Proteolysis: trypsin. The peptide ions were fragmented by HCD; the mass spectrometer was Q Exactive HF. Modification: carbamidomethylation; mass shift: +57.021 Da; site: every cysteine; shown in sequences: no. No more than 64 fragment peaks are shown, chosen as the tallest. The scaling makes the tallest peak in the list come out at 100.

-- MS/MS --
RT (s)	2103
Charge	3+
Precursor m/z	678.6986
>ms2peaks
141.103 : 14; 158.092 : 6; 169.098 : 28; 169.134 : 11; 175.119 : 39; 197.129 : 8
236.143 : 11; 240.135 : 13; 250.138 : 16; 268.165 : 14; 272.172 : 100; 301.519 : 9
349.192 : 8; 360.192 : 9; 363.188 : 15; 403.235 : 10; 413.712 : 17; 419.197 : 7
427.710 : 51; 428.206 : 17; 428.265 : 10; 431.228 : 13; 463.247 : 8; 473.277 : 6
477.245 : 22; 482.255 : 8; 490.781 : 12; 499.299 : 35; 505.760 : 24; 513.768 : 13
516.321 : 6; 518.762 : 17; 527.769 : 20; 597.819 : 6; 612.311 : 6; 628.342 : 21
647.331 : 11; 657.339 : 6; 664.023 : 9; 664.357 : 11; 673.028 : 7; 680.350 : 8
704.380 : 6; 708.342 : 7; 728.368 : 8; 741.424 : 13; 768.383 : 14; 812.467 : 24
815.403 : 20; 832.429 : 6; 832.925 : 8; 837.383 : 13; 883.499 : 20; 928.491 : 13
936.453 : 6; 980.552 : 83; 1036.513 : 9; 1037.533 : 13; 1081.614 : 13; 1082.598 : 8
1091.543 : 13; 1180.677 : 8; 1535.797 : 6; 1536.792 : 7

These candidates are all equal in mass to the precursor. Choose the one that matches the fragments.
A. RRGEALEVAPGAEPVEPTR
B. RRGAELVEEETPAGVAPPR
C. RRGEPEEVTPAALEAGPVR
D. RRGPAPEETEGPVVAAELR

It's C: RRGEPEEVTPAALEAGPVR.

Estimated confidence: 99%
Interpreted peaks:
y10 980.552
b7(2+) 427.710
y1 175.119
y5 499.299
internal-PA 169.098
y8 812.467
b8(2+) 477.245
y6 628.342
y9 883.499
b9(2+) 527.769
b9-H2O(2+) 518.762
b4(2+) 250.138
b6(2+) 363.188
internal-PA-CO 141.103
b14(2+) 768.383
internal-PAA 240.135
y7 741.424
y11 1081.614
b7-NH3 837.383
y10(2+) 490.781
b12(2+) 647.331
internal-PV-CO 169.134
y4 428.265
b9-H2O 1036.513
internal-PV 197.129
b4-NH3 482.255
y16(2+) 832.925
y12 1180.677
precursor-NH3(3+) 673.028
b7-NH3(2+) 419.197
b6-NH3 708.342
b14 iso1 1536.792
y1-NH3 158.092
b14 1535.797
b8-NH3 936.453
b16(2+) 832.429